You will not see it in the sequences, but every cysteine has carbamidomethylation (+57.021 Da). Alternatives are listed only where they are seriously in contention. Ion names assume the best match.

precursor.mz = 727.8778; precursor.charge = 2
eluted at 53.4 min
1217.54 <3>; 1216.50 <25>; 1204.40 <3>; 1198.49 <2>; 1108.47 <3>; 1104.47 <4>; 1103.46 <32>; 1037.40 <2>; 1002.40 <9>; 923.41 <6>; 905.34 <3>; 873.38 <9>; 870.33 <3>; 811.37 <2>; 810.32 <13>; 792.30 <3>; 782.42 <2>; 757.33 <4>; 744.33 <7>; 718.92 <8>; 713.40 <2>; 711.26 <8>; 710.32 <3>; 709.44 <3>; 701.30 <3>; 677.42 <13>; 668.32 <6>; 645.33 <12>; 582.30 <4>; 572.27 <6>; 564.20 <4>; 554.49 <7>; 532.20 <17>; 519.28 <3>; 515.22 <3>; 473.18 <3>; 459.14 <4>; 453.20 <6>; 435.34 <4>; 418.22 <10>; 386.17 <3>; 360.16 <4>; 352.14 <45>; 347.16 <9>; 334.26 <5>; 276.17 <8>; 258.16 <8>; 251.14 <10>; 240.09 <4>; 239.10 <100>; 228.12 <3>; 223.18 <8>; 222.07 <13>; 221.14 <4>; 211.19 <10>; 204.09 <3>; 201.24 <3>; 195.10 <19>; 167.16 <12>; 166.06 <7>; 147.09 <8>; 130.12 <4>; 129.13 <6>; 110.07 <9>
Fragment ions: 110.07 Imm-H, 129.13 y1-H2O, 147.09 y1, 211.19 a2, 221.14 b2-H2O, 222.07 b2-NH3, 239.10 b2, 258.16 y2-H2O, 276.17 y2, 334.26 b3-H2O, 347.16 y3, 352.14 b3, 418.22 y4, 453.20 b4, 515.22 y5-NH3, 532.20 y5, 564.20 b5-H2O, 582.30 b5, 645.33 y6, 677.42 y12²⁺, 711.26 b6, 718.92 parent-H2O²⁺, 744.33 y7, 782.42 a7, 792.30 b7-H2O, 810.32 b7, 811.37 b7 13C, 873.38 y8, 905.34 b8-H2O, 923.41 b8, 1002.40 y9, 1037.40 b9, 1103.46 y10, 1104.47 y10 13C, 1108.47 b10, 1198.49 y11-H2O, 1216.50 y11, 1217.54 y11 13C
Assignment: THLTEEVINAAEK, 99%
PTMs: none
Elemental formula: C62H103N17O23
Calculated mass: 1453.7413 Da
Precursor mass error: -0.2 ppm
Cleavages seen: 12 of 12
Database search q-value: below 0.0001

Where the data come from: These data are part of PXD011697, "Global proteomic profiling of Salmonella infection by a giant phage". The sample comes from Salmonella phage SPN3US. Conditions of this sample: material: cells; medium: M9CA medium with glucose. The proteins were cleaved with trypsin. Spectra from Orbitrap Fusion Lumos. Expect fragment mass errors of up to 0.5 m/z.